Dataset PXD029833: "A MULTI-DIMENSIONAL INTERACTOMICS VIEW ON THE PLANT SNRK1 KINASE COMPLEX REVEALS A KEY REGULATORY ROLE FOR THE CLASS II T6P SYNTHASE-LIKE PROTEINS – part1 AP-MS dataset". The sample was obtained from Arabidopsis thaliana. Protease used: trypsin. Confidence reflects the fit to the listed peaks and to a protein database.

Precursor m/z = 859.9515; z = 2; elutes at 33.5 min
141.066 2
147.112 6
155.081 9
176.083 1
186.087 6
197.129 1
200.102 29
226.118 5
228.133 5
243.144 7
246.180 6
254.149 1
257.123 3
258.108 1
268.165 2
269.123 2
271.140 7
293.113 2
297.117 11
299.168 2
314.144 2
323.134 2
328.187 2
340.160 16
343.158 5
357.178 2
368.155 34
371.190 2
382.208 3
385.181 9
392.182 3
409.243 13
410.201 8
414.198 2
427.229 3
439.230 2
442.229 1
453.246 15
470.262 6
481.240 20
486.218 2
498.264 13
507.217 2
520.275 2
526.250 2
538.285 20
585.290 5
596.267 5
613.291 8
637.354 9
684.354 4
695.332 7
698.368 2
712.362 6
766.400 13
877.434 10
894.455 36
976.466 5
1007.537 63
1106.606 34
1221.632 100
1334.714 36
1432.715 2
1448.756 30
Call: AGAANLDVIQEVEYVK, secure
Modified residues: none | Calculated monoisotopic mass: 1717.8887 Da | Mass error: -0.1 ppm | Explained intensity: 84% | Backbone bonds with an ion: 13 of 15 | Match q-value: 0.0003
Assignments: {"147.112": "y1", "246.180": "y2", "409.243": "y3", "538.285": "y4", "637.354": "y5", "766.400": "y6", "894.455": "y7", "1007.537": "y8", "1106.606": "y9", "1221.632": "y10", "1334.714": "y11", "1448.756": "y12", "200.102": "b3", "271.140": "b4", "385.181": "b5", "498.264": "b6", "613.291": "b7", "712.362": "b8", "520.275": "y4-H2O", "877.434": "y7-NH3", "368.155": "b5-NH3", "481.240": "b6-NH3", "596.267": "b7-NH3", "695.332": "b8-NH3", "243.144": "a4", "186.087": "internal AN", "228.133": "internal NL", "257.123": "internal AAN", "258.108": "internal QE", "293.113": "internal EY", "299.168": "internal ANL", "314.144": "internal GAAN", "328.187": "internal LDV", "343.158": "internal NLD", "357.178": "internal QEV", "371.190": "internal IQE", "392.182": "internal VEY", "414.198": "internal ANLD", "442.229": "internal NLDV", "470.262": "internal VIQE", "486.218": "internal QEVE"}